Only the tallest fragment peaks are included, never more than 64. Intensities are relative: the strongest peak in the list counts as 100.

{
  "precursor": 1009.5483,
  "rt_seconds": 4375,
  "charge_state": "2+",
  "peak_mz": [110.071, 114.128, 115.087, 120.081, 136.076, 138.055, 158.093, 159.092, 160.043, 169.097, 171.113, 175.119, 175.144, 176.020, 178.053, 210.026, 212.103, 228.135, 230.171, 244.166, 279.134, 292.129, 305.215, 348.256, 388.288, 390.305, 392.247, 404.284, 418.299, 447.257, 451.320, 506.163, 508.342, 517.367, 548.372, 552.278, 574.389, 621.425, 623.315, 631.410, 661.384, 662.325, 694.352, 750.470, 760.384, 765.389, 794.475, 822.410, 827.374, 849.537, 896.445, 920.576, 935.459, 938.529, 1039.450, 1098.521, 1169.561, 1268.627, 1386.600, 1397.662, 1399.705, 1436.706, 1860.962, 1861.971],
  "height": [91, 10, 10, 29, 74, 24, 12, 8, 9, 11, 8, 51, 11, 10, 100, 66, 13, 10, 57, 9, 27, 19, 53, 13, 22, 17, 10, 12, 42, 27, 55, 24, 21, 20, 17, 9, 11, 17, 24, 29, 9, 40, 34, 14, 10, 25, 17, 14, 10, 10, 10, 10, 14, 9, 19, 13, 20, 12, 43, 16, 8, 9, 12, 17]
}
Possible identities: {"[+304.2071]-IENC[+57.0215]NYAVELGK[+304.2071]": "low", "[+304.2071]-LENC[+57.0215]NYAVELGK[+304.2071]": "low"}
Peak identities (top candidate): 136.08 = immonium Y, 305.22 = tag ion, 390.31 = a1, 418.30 = b1, 451.32 = y1, 508.34 = y2, 621.43 = y3, 661.38 = b3, 750.47 = y4, 849.54 = y5, 920.58 = y6, 935.46 = b5, 1098.52 = b6, 1169.56 = b7, 1268.63 = b8, 1397.66 = b9

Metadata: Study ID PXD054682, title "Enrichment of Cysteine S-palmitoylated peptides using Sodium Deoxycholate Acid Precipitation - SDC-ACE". The study covers Acyrthosiphon pisum and Mus musculus. The sample: material: tissue membrane protein fraction (pooled TMT mix of six tissues); tmt channels: kidney, heart, brain, liver, brown adipose tissue, white adipose tissue (2 replicates each), tissue mixture; extract: SDC-ACE enriched de-palmitoylated peptides; method: TMTpro labelling, high pH RP fractionation, Orbitrap Exploris 480, HCD; fraction: high pH fraction 05. Cleaved with trypsin. Peptide fragmentation: HCD.